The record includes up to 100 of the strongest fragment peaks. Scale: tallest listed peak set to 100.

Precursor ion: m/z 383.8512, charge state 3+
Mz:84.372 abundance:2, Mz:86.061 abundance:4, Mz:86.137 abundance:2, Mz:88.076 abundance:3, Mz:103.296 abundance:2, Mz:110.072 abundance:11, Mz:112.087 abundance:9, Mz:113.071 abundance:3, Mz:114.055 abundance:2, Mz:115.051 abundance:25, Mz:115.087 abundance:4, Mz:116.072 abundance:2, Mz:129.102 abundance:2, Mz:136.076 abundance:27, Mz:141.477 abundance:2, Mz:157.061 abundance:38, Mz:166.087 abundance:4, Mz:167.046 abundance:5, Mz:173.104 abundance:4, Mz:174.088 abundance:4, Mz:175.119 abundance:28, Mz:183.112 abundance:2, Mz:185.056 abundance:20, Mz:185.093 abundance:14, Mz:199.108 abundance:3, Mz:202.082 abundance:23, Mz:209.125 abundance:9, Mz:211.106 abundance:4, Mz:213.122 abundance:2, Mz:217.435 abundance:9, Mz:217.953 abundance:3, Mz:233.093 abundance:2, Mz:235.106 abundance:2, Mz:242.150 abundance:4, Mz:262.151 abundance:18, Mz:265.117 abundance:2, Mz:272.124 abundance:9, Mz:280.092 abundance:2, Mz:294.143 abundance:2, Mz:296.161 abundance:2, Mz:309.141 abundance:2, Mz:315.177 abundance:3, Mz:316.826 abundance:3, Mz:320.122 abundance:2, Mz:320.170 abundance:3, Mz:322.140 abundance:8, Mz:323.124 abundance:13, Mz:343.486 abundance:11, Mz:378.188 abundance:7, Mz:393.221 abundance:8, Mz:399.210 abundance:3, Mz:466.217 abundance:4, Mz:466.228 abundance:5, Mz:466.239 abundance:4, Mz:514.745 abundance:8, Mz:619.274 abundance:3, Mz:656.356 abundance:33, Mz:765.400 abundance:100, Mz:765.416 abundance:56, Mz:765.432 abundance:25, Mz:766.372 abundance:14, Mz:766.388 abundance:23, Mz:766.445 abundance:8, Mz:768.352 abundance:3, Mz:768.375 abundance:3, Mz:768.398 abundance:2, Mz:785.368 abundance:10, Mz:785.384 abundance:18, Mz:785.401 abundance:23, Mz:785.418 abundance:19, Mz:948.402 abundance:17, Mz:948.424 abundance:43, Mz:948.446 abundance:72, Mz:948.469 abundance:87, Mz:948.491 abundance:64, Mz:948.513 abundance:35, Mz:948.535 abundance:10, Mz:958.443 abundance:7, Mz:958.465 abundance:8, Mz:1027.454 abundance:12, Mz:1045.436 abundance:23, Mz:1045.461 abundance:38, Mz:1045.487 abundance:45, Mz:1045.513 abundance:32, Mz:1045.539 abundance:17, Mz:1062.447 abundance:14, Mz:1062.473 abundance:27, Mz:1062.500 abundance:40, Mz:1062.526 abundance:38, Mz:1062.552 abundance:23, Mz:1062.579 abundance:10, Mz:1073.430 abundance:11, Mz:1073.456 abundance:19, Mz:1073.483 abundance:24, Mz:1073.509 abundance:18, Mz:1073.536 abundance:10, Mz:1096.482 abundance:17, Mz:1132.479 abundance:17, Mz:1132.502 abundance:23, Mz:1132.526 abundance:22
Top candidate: SNYERTHSR, high
Modifications: none | Molecular formula: C46H72N18O17 | Monoisotopic mass: 1148.5323 Da | Mass error: -0.4 ppm | Intensity explained: 25% | Bonds covered: 7 of 8 | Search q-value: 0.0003 | Source protein: NADH-ubiquinone oxidoreductase chain 4 (MT-ND4, P03905) | Residues: 332-340 | Observed mass: 1148.532 Da | Order not shown by the fragments: R5-T6
Annotated peaks: Imm-H (110.072) | Imm-R-NH3 (112.087) | Imm-Y (136.076) | a2+ (174.088) | y1+ (175.119) | b2-NH3+ (185.056) | b2+ (202.082) | y2+ (262.151) | y7+++ (316.826) | y5-NH3++ (320.170) | y3+ (399.210) | y7-NH3++ (466.228) | y5+ (656.356) | y6-NH3+ (768.375) | y6+ (785.401) | y7+ (948.469) | y8-NH3+ (1045.487) | y8+ (1062.500)

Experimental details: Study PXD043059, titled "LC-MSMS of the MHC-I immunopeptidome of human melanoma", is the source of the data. The specimen is from Homo sapiens. Recorded for this sample: extract: MHC class I immunoprecipitated peptides. Which protease was used? None; the peptides were measured undigested. Instrument = orbitrap.